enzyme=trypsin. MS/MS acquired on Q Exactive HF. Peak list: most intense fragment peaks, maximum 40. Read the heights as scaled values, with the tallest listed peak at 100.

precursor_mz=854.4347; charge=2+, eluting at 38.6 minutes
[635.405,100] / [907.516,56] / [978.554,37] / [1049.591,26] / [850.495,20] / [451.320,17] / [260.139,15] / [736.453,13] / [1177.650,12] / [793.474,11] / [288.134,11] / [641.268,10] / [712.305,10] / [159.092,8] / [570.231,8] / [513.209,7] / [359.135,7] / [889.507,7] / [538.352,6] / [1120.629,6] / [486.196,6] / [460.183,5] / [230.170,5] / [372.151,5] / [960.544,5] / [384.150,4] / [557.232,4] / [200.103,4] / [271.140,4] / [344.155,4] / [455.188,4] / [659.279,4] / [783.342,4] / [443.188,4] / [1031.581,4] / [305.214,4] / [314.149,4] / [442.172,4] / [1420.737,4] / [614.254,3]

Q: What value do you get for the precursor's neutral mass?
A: Take the m/z, subtract 1.00728, multiply what remains by 2, and you get 1706.855 Da.

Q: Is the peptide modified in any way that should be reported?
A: Modified: yes (a TMTpro tag on K16).

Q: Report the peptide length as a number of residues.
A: 16 amino acid residues.

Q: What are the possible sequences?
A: TWGDAGAAAGGGTPSK(tmtpro) [confident]

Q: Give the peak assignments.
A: y1 = 451.320, y2 = 538.352, y3 = 635.405, y4 = 736.453, y5 = 793.474, y6 = 850.495, y7 = 907.516, y8 = 978.554, y9 = 1049.591, y10 = 1120.629, y11 = 1177.650, y14 = 1420.737, b2 = 288.134, b4 = 460.183, b7 = 659.279, y7-18 = 889.507, y8-18 = 960.544, y9-18 = 1031.581, b4-18 = 442.172, b5-18 = 513.209, b6-18 = 570.231, b7-18 = 641.268, b8-18 = 712.305, b9-18 = 783.342, a2 = 260.139, AGA internal = 200.103, AGAA internal = 271.140, WGD internal = 359.135, W immonium = 159.092, cleaved tag = 305.214

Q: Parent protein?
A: cAMP-dependent protein kinase type II-beta regulatory subunit (Prkar2b, P12369), residues 57 to 72.

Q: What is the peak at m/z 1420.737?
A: The signal at m/z 1420.737 is annotated y14: the last 14 residues (GDAGAAAGGGTPSK), charge 1+.